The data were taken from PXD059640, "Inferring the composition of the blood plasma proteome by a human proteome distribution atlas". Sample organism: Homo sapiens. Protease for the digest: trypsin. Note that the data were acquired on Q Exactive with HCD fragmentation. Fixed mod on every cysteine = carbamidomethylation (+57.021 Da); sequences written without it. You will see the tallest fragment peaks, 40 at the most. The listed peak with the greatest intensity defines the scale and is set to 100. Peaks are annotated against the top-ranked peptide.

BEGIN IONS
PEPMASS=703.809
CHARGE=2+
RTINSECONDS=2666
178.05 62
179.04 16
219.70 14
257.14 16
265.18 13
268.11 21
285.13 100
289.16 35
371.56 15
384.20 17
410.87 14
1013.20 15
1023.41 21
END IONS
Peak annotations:
m/z 289.16: y2+
m/z 1023.41: y8+
m/z 285.13: b2+
m/z 384.20: b3+
m/z 257.14: a2+
Leading candidate: FHVNFEDNDNR
Posterior probability: 80%